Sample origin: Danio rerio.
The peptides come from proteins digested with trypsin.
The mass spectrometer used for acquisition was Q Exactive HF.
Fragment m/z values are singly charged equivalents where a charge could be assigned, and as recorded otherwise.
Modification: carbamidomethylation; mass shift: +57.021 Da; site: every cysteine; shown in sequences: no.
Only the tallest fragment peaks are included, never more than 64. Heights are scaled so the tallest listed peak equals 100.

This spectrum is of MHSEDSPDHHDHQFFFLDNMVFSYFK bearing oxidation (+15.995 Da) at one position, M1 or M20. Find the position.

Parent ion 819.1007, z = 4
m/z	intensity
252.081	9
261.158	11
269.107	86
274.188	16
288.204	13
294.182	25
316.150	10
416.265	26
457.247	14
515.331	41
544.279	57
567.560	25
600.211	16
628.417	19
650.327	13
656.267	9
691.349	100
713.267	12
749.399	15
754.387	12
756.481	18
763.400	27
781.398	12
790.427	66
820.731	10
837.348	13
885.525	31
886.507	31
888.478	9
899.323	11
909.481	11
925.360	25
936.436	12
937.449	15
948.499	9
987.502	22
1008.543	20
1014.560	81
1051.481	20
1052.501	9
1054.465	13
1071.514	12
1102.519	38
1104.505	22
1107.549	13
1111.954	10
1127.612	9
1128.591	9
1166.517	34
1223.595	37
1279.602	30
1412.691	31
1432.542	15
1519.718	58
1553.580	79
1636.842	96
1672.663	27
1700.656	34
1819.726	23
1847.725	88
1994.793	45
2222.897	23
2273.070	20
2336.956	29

The site that agrees with b2 at 269.107, b13 at 1553.580 and b15 at 1847.725 is M20 and not M1. The position is M20, as in MHSEDSPDHHDHQFFFLDNM[Oxidation]VFSYFK.

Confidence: 0.99
Explained peaks: 691.349 y5, 1847.725 b15, 269.107 b2, 1553.580 b13, 790.427 y6, 544.279 y4, 1994.793 b16, 1102.519 y9-CH4SO, 1700.656 b14, 1166.517 y9, 1279.602 y10, 2336.956 b19, 1672.663 a14, 567.560 b14+++, 294.182 y2, 1819.726 a15, 2222.897 b18, 987.502 y8-CH4SO, 1051.481 y8, 600.211 b5, 937.449 y7, 457.247 y3, 713.267 b12++, 899.323 b8, 1111.954 b18++